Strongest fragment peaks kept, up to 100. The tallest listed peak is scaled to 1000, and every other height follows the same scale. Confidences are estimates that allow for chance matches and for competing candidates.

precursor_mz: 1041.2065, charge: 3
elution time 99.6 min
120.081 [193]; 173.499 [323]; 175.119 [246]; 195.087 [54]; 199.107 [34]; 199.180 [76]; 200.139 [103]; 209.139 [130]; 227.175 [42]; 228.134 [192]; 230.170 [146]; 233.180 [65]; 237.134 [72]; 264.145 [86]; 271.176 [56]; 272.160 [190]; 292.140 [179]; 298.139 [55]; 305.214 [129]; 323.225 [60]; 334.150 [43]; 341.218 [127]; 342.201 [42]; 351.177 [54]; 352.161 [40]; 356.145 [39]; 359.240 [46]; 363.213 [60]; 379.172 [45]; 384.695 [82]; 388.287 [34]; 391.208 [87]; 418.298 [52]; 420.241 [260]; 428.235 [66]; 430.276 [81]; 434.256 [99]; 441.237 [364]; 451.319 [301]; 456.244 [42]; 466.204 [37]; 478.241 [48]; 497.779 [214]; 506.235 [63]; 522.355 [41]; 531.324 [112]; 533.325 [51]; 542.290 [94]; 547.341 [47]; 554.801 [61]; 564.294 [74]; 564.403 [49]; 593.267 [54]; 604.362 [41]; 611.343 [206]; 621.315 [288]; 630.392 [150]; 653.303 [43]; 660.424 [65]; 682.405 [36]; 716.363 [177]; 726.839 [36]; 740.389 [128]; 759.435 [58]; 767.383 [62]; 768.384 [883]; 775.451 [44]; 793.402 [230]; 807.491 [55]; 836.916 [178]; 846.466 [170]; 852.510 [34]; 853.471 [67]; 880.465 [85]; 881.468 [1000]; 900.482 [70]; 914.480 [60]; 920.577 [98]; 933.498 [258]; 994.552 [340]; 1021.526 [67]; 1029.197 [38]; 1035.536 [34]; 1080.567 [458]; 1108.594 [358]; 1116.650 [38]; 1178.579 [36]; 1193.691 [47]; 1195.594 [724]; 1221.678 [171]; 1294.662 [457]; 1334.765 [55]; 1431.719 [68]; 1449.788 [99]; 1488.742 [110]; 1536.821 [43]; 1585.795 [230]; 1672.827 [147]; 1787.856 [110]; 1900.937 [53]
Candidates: {"[TMTpro]-DGSGFLINLIDSPGHVDFSSEVTAALR": "99%"}
PTMs: a TMTpro tag on the N-terminus | Elemental formula: C132[13C]7H218N34[15N]2O45 | Mass error: -2.4 ppm | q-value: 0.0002 | Protein's organism: Rattus norvegicus | Measured neutral mass: 3120.598 Da | Order not shown by the fragments: G2-S3, A25-L26
Matched peaks:
120.081,Imm-F
175.119,y1
195.087,int(GH)
199.180,int(LI-CO)
200.139,int(IN-CO)
209.139,int(HV-CO)
227.175,int(LI)
228.134,int(IN)
237.134,int(HV)
271.176,y2-NH3
272.160,int(VTA)
292.140,int(PGH)
305.214,whole tag
341.218,int(LIN)
342.201,int(LID)
352.161,int(HVD)
359.240,y3
379.172,int(SPGH)
391.208,int(PGHV)
420.241,b1
430.276,y4
456.244,int(NLID)
506.235,int(PGHVD)
531.324,y5
564.294,b3
621.315,b4
630.392,y6
653.303,int(PGHVDF)
716.363,y13²⁺
740.389,a5
759.435,y7
768.384,b5
793.402,y15²⁺
836.916,y16²⁺
846.466,y8
853.471,a6
881.468,b6
914.480,b15²⁺
933.498,y9
994.552,b7
1021.526,b17²⁺
1035.536,precursor-NH3³⁺
1080.567,y10
1108.594,b8
1195.594,y11
1221.678,b9
1294.662,y12
1334.765,b10
1431.719,y13
1449.788,b11
1488.742,y14
1536.821,b12
1585.795,y15
1672.827,y16
1787.856,y17
1900.937,y18

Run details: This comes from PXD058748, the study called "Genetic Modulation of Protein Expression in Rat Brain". Material from Rattus norvegicus was analysed. Experimental condition: material: whole brain. Enzymatic digestion was performed using trypsin. MS/MS on Orbitrap Fusion, fragmentation by HCD.